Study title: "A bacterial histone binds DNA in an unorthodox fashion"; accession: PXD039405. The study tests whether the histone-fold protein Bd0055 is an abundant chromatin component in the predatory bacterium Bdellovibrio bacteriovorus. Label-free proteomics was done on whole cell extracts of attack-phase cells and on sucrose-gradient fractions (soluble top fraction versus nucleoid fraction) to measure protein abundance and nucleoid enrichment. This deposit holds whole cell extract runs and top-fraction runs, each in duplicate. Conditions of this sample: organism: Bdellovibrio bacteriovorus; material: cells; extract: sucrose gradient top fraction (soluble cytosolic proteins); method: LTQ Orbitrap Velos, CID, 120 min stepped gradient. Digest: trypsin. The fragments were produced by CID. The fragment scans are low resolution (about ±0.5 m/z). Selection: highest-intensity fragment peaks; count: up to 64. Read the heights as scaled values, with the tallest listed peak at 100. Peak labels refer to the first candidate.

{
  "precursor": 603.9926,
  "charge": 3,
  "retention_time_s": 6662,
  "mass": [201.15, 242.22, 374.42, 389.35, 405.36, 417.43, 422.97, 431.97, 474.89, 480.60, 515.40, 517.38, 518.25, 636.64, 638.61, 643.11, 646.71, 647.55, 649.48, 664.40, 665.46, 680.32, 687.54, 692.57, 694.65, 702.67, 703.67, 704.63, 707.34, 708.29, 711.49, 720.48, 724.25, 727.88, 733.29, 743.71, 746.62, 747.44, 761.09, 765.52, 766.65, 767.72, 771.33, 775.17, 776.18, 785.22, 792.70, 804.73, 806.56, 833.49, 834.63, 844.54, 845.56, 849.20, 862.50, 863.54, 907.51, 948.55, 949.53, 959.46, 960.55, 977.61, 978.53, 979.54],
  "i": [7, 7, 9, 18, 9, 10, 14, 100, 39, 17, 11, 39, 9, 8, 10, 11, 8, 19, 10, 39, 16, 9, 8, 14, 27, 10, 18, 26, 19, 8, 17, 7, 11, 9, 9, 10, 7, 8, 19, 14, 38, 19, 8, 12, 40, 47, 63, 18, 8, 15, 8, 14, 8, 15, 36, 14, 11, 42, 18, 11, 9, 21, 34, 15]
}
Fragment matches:
b(2) 242.22
y(3) 389.35
b(3) 405.36
b(7)²⁺ 417.43
y(7)²⁺ 431.97
b(8)²⁺ 474.89
y(4) 517.38
y(4) isotope 518.25
b(11)²⁺ 647.55
b(5) 649.48
y(5) 664.40
y(5) isotope 665.46
y(12)²⁺ 703.67
b(12)²⁺ 711.49
y(6)-H2O 747.44
y(6) 765.52
y(13)²⁺ 785.22
b(7) 833.49
b(7) isotope 834.63
y(7)-H2O 844.54
y(7)-H2O isotope 845.56
y(14)²⁺ 849.20
y(7) 862.50
y(7) isotope 863.54
b(8) 948.55
b(8) isotope 949.53
y(8) 977.61
Possible peptides:
- IKYPM[Oxidation]LADPTFQLTR [firm, 99%]
Calculated monoisotopic mass: 1808.9495 Da
Mass error: +3.6 ppm
Neutral mass: 1808.956 Da
Order taken from the database: P4-M5, L6-A7, L13-R15